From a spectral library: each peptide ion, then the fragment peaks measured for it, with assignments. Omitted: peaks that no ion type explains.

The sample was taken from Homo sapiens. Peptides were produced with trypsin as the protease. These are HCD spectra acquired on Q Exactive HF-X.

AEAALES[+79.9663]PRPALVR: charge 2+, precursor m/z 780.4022
201.088: 2 "b2"
272.125: 3 "b3"
343.161: 2 "b4"
404.762: 11 "y7(2+)"
439.274: 2 "y8-98(2+)"
488.261: 1 "y8(2+)"
503.796: 1 "y9-98(2+)"
555.362: 6 "y5"
560.338: 1 "y10-98(2+)"
631.375: 5 "y12-98(2+)"
654.314: 1 "b7-98"
680.363: 1 "y12(2+)"
731.414: 100 "precursor-98(2+)"
808.520: 4 "y7"
907.464: 2 "b9-98"
1005.441: 1 "b9"
1287.709: 3 "b13-98"
1288.691: 2 "y11"
Reliability: very high, 99%

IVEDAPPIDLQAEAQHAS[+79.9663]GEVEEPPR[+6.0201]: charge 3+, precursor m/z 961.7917
213.160: 26 "b2"
316.114: 14 "int. EDA"
344.145: 9 "int. VED"
375.245: 38 "y3"
415.184: 13 "int. VEDA"
423.225: 12 "int. PPID"
457.229: 11 "b4"
500.274: 7 "a5"
504.287: 8 "y4"
528.268: 6 "b5"
633.328: 6 "y5"
732.398: 7 "y6"
918.463: 16 "y8"
975.961: 7 "y18-98(2+)"
987.486: 7 "y9-98"
1058.519: 10 "y10-98"
1081.037: 16 "y20-98(2+)"
1085.464: 7 "y9"
1129.568: 100 "y21-98(2+)"
1165.080: 9 "y22-98(2+)"
1178.553: 36 "y21(2+)"
1287.105: 8 "y24-98(2+)"
Reliability: very high, 99%

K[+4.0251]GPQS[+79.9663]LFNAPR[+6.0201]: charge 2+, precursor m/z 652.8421
226.119: 7 "int. PQ"
261.164: 7 "y2-17"
278.192: 20 "y2"
349.228: 6 "y3"
463.273: 7 "y4"
509.284: 18 "y9-98(2+)"
537.795: 7 "y10-98(2+)"
558.272: 6 "y9(2+)"
603.854: 100 "precursor-98(2+)"
610.343: 12 "y5"
723.432: 10 "y6"
792.446: 17 "y7-98"
890.420: 4 "y7"
920.509: 5 "y8-98"
929.509: 4 "b9-98"
1017.560: 5 "y9-98"
1074.583: 27 "y10-98"
1172.564: 4 "y10"
Reliability: very high, 99%

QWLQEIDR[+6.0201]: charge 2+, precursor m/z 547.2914
229.120: 1 "int. ID"
242.151: 8 "int. LQ"
258.108: 3 "int. QE"
279.140: 5 "y2-17"
287.151: 19 "a2"
296.167: 12 "y2"
297.135: 24 "b2-18"
315.145: 8 "b2"
324.675: 6 "y5-18(2+)"
333.683: 2 "y5(2+)"
371.193: 4 "int. LQE"
381.711: 1 "y6-17(2+)"
390.226: 1 "y6(2+)"
392.224: 1 "y3-17"
409.251: 19 "y3"
410.216: 6 "b3-18"
411.204: 5 "b3-17"
428.231: 4 "b3"
520.285: 5 "y4-18"
521.272: 2 "y4-17"
538.289: 100 "y4"
648.342: 8 "y5-18"
649.327: 30 "y5-17"
666.352: 52 "y5"
762.411: 2 "y6-17"
779.438: 75 "y6"
895.428: 6 "b7-18"
965.517: 9 "y7"
Reliability: very high, 99%

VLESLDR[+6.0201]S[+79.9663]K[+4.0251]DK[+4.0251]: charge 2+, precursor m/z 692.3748
213.160: 14 "b2"
243.134: 1 "int. LE"
248.154: 2 "y2-18"
266.166: 7 "y2"
342.203: 3 "b3"
429.236: 2 "b4"
472.789: 3 "y8-98(2+)"
537.313: 8 "y9-98(2+)"
568.321: 3 "b10-98(2+)"
593.857: 9 "y10-98(2+)"
629.427: 5 "y5-98"
643.389: 100 "precursor-98(2+)"
657.345: 3 "b6"
683.372: 1 "precursor-18(2+)"
744.455: 4 "y6-98"
819.466: 2 "b7"
857.538: 3 "y7-98"
944.576: 9 "y8-98"
1020.620: 4 "b9-98"
1042.549: 2 "y8"
1073.614: 13 "y9-98"
1135.638: 6 "b10-98"
1171.589: 2 "y9"
Reliability: very high, 99%